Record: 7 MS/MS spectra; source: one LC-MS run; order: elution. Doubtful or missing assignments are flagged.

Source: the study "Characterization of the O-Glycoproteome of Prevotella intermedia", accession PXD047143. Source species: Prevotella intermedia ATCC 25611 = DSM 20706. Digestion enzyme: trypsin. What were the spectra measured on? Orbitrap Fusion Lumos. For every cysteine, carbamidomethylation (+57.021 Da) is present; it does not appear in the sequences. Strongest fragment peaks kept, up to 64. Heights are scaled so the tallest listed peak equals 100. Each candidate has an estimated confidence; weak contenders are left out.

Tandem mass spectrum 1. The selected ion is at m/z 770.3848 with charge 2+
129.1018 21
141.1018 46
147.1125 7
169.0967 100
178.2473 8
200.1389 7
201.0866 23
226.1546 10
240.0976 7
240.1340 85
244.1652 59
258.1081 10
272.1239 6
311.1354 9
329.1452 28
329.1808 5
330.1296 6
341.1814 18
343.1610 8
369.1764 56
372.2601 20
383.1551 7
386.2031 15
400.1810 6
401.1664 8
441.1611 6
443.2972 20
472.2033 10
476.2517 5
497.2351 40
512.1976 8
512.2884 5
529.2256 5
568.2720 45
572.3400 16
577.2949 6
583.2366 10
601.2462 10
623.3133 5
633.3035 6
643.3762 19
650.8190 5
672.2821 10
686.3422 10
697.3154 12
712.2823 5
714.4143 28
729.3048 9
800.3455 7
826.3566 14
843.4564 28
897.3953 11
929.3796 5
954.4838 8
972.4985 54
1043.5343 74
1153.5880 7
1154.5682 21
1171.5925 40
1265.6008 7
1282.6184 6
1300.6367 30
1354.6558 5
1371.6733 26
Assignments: y1 +K = 147.1125 | y2 +P = 244.1652 | y3 +K = 372.2601 | y4 +A = 443.2972 | y5 +E = 572.3400 | y6 +A = 643.3762 | y7 +A = 714.4143 | y8 +E = 843.4564 | y9 +E = 972.4985 | y10 +A = 1043.5343 | y11 +Q = 1171.5925 | y12 +E = 1300.6367 | y12++ = 650.8190 | y13 +A = 1371.6733 | y13++ = 686.3422 | b2 +(+26.02)-AA = 169.0967 | b3 +A = 240.1340 | b4 +E = 369.1764 | b5 +Q = 497.2351 | b6 +A = 568.2720 | b7 +E = 697.3154 | b8 +E = 826.3566 | b9 +A = 897.3953 | y1-H2O = 129.1018 | y2-H2O = 226.1546 | y9-H2O = 954.4838 | y11-H2O = 1153.5880 | y11-NH3 = 1154.5682 | y11-H2O++ = 577.2949 | y12-H2O = 1282.6184 | y13-NH3 = 1354.6558 | a2 = 141.1018 | a4 = 341.1814 | int AK = 200.1389 | int AE = 201.0866 | int EQ-H2O = 240.0976 | int EQ = 258.1081 | int AAE = 272.1239 | int AEQ-H2O = 311.1354 | int AEQ = 329.1452 | int EAK = 329.1808 | int AEE = 330.1296 | int AAEA = 343.1610 | int AAEQ = 400.1810 | int AEEA = 401.1664
Sequence: (+26.02)-AAAEQAEEAAEAKPK
P(correct): 90%
Source protein: Small ribosomal subunit protein uS2 (rpsB, A0A2G9IGJ8)

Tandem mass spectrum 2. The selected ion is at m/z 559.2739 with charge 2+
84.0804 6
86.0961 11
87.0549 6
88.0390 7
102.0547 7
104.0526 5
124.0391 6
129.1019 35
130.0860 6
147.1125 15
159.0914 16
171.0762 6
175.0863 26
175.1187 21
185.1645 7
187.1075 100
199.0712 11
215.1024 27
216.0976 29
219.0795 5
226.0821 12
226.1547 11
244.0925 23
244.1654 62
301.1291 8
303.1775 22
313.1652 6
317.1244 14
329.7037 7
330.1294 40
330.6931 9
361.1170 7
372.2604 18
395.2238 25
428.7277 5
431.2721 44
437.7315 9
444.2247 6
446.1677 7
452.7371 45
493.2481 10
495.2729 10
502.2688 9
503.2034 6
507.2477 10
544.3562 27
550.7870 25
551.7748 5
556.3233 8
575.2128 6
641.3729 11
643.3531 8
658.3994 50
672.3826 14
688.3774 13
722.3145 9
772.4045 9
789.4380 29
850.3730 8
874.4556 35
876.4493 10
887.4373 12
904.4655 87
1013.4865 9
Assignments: y1 +K = 147.1125 | y2 +P = 244.1654 | y3 +K = 372.2604 | y5 +NW = 672.3826 | y6 +W(+15.99) = 874.4556 | y6++ = 437.7315 | b2 +NE = 244.0925 | b3 +W(+15.99) = 446.1677 | y1-H2O = 129.1019 | y1-NH3 = 130.0860 | y2-H2O = 226.1547 | y7-H2O++ = 493.2481 | b2-H2O = 226.0821 | a1 = 87.0549 | a2 = 216.0976 | int W(+15.99)NW = 503.2034 | immonium K-NH3 = 84.0804 | immonium E = 102.0547 | immonium W = 159.0914
Sequence: NEW(+15.99)NWKPK
P(correct): 50%
Alternative assignments: NEWNW(+15.99)KPK, probability 25%
Positional isomers that this scan does not fully resolve.

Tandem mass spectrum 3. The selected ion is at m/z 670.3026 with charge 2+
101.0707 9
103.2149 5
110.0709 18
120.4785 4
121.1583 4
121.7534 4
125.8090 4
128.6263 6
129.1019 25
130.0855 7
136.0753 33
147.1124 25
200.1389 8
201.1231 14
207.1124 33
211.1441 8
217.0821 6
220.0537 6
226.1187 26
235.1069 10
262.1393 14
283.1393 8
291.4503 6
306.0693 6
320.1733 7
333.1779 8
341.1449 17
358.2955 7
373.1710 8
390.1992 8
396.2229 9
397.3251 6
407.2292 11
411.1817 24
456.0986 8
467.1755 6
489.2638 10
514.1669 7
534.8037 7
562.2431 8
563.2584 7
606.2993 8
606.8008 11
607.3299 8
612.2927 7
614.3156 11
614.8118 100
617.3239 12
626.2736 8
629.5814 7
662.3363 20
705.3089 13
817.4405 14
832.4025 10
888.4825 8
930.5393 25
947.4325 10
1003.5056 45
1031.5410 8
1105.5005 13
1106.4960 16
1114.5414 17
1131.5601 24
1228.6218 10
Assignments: y1 +K = 147.1124 | y3 +GE = 333.1779 | y5 +ND = 562.2431 | y6 +E(+14.02) = 705.3089 | y8 +EI = 947.4325 | y10 +GT = 1105.5005 | b2 +YA = 235.1069 | y1-H2O = 129.1019 | y1-NH3 = 130.0855 | a2 = 207.1124 | immonium Y = 136.0753 | y10 M+1 = 1106.4960
Sequence: YAGTEIE(+14.02)NDGEK
P(correct): 70%

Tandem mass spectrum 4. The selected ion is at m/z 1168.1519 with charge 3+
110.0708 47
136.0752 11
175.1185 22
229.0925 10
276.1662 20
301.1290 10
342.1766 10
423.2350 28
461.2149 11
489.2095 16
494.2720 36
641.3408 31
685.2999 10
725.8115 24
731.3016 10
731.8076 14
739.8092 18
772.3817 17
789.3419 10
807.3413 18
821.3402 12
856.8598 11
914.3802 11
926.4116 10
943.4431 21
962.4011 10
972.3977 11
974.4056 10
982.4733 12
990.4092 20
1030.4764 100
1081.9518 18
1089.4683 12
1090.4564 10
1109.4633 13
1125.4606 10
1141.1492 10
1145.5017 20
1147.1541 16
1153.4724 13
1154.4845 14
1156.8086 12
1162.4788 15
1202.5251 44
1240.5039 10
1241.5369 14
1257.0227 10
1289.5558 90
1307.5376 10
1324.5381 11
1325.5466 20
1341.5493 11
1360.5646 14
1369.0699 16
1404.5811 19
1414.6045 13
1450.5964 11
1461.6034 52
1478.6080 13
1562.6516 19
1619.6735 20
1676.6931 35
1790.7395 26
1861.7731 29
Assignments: y1 +R = 175.1185 | y2 +T = 276.1662 | y3 +F = 423.2350 | y4 +A = 494.2720 | y5 +F = 641.3408 | y6 +M = 772.3817 | y8 +GN = 943.4431 | y9 +S = 1030.4764 | y10 +D = 1145.5017 | y11 +G = 1202.5251 | y12 +S = 1289.5558 | y13 +D = 1404.5811 | y14 +G = 1461.6034 | y14++ = 731.3016 | y15 +T = 1562.6516 | y16 +G = 1619.6735 | y17 +G = 1676.6931 | y18 +N = 1790.7395 | y19 +A = 1861.7731 | y24++ = 1257.0227 | y25++ +H = 1325.5466 | y26++ +S = 1369.0699 | y27++ +Y = 1450.5964 | b4 = 342.1766 | b5 +M(+15.99) = 489.2095 | b9 = 990.4092 | b10 +Y = 1153.4724 | b11 +S = 1240.5039 | b12 +T = 1341.5493 | b13 +H = 1478.6080 | b13++ = 739.8092 | b14++ +Y = 821.3402 | b15++ +A = 856.8598 | y8-NH3 = 926.4116 | y26-NH3++ = 1360.5646 | b9-H2O = 972.3977 | b10-CH4SO = 1089.4683 | b13-CH4SO = 1414.6045 | a5 = 461.2149 | precursor-NH3+++ = 1162.4788 | int GGN = 229.0925 | int HY = 301.1290 | immonium H = 110.0708 | immonium Y = 136.0752 | y14++ M+1 = 731.8076 | b10 M+1 = 1154.4845
Sequence: IGGNM(+15.99)NYSHYSTHYANGGTGDSGDSGNMFAFTR
P(correct): 75%

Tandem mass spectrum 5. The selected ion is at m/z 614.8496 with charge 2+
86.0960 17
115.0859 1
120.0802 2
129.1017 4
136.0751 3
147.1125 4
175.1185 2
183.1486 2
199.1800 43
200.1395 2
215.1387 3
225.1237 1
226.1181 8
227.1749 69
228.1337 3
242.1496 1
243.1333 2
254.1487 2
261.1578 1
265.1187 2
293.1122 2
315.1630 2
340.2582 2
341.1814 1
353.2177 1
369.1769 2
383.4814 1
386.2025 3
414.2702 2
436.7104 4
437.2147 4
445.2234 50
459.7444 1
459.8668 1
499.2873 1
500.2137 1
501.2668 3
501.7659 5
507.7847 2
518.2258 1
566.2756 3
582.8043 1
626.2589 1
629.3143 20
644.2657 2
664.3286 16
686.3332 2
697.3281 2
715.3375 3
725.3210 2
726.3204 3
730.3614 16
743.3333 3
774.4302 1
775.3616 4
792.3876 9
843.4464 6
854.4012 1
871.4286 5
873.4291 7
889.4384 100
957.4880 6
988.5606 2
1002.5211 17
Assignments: y1 +K = 147.1125 | y5 = 501.2668 | y6 +Y = 664.3286 | y7 +Q = 792.3876 | y8 +P = 889.4384 | y8++ = 445.2234 | y9 +I = 1002.5211 | y9++ = 501.7659 | b2 +II = 227.1749 | b3 +I = 340.2582 | y1-H2O = 129.1017 | y7-NH3 = 775.3616 | y8-H2O = 871.4286 | y8-NH3++ = 436.7104 | a2 = 199.1800 | int PQ = 226.1181 | int PQYN(-17.03)GT = 644.2657 | immonium L/I = 86.0960 | immonium Y = 136.0751 | y8-NH3++ M+1 = 437.2147
Sequence: IIIPQYN(-17.03)GTVK
P(correct): 70%

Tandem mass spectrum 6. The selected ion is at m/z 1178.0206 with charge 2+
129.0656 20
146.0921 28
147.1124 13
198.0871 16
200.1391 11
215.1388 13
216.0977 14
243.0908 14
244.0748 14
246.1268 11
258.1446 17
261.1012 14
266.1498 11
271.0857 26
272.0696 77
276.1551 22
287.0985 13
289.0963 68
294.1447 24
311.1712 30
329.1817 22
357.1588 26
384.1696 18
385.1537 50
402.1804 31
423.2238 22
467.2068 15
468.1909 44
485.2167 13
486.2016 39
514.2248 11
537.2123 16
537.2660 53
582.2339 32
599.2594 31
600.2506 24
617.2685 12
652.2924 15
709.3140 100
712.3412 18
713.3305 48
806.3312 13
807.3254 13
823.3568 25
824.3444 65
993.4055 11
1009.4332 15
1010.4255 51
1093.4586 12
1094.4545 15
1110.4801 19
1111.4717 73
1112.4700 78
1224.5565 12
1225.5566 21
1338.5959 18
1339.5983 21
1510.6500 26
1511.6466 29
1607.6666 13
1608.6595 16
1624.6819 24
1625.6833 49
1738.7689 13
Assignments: y1 +K = 147.1124 | y9 = 1112.4700 | y10 +I = 1225.5566 | y11 +N = 1339.5983 | y13 +GD = 1511.6466 | y14 +N = 1625.6833 | y15 +I = 1738.7689 | b2 +QC = 289.0963 | b3 +L = 402.1804 | b5 +TN = 617.2685 | y8-H2O = 993.4055 | y9-H2O = 1094.4545 | y14-H2O = 1607.6666 | y14-NH3 = 1608.6595 | b2-H2O = 271.0857 | b2-NH3 = 272.0696 | b3-H2O = 384.1696 | b3-NH3 = 385.1537 | b4-H2O = 485.2167 | b4-NH3 = 486.2016 | b5-H2O = 599.2594 | b5-NH3 = 600.2506 | b6-H2O = 712.3412 | b6-NH3 = 713.3305 | a2 = 261.1012 | int TN-H2O = 198.0871 | int LT = 215.1388 | int TN = 216.0977 | int NGD = 287.0985 | int LTN-H2O = 311.1712 | int LTN = 329.1817
Sequence: QCLTNINGDNITW(+15.99)NGDNFDK
P(correct): 35%

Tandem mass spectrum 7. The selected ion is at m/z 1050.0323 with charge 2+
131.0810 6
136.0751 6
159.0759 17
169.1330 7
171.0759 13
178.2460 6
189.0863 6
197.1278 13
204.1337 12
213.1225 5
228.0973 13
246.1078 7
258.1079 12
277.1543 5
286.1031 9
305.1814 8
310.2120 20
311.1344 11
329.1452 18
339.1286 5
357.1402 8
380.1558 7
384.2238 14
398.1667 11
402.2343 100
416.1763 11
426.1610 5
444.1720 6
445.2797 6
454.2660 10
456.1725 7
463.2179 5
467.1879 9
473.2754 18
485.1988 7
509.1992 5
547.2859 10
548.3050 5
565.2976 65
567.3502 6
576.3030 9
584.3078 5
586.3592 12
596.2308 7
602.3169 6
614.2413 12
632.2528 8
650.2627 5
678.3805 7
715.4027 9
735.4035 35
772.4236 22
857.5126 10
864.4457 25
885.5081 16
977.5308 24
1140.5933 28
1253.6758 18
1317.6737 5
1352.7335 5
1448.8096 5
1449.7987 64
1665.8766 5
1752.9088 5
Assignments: y2 +GK = 204.1337 | y3 +T = 305.1814 | y4 +P = 402.2343 | y5 +Y = 565.2976 | y6 +I = 678.3805 | y7 +G = 735.4035 | y8 +Q(+0.98) = 864.4457 | y9 +I = 977.5308 | y10 +Y = 1140.5933 | y11 +L = 1253.6758 | y12 +V = 1352.7335 | y13 +P = 1449.7987 | y15 +SE = 1665.8766 | y16 +S = 1752.9088 | b2 +SA = 159.0759 | b3 +S = 246.1078 | b7 = 650.2627 | y4-H2O = 384.2238 | y5-H2O = 547.2859 | b3-H2O = 228.0973 | b4-H2O = 329.1452 | b5-H2O = 416.1763 | b7-H2O = 632.2528 | a2 = 131.0810 | int PV-CO = 169.1330 | int ST-H2O = 171.0759 | int ST = 189.0863 | int PV = 197.1278 | int LY = 277.1543 | int PVL = 310.2120 | int YIQ(+0.98)G = 463.2179 | int PVLY = 473.2754 | int PVLYI = 586.3592 | int PVLYIQ(+0.98) = 715.4027 | immonium Y = 136.0751
Sequence: SASTSSEPVLYIQ(+0.98)GIYPTGK
P(correct): 99%
Formula: C94H147N21O33